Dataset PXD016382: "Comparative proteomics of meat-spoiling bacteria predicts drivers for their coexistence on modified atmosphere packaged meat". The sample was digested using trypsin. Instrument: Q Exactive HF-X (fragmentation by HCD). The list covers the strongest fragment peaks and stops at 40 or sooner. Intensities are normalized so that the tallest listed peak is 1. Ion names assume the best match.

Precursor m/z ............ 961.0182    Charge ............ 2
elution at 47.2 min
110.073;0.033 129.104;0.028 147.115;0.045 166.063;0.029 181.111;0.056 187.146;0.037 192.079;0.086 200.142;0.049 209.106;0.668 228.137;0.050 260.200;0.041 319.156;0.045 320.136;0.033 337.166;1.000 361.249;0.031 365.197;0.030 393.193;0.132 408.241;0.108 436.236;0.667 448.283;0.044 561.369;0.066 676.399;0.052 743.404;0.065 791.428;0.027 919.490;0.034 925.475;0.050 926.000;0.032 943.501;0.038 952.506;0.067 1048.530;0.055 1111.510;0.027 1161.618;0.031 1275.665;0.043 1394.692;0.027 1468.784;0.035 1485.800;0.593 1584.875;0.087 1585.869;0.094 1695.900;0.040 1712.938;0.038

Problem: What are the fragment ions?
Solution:
  110.073 immonium H
  129.104 y1-H2O
  147.115 y1
  181.111 a2
  200.142 internal QV-CO
  209.106 b2
  228.137 internal QV
  260.200 y2
  319.156 b3-H2O
  320.136 b3-NH3
  337.166 b3
  361.249 y3
  365.197 internal HQV
  408.241 a4
  436.236 b4
  448.283 y4
  561.369 y5
  676.399 y6
  743.404 y13++
  791.428 y7
  919.490 y8
  952.506 precursor-NH3++
  1048.530 y9
  1161.618 y10
  1275.665 y11
  1468.784 y13-NH3
  1485.800 y13
  1584.875 y14
  1585.869 y14 13C
  1695.900 y15-NH3
  1712.938 y15

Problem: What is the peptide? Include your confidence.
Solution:
1) AHQVPLNLEQN(deam)DLSTLK | very strong, 98%

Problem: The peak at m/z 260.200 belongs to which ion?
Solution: Peak m/z 260.200 -> y2: the last 2 residues (LK), charge 1+.

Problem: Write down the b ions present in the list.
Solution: b2, b3 and b4.

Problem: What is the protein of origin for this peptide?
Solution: Phosphoketolase family protein (KII88_08430, A0AB35G1H8, Leuconostoc gelidum), residues 314 to 330.

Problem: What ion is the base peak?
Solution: m/z 337.166, ion b3, the first 3 residues (AHQ), charge 1+.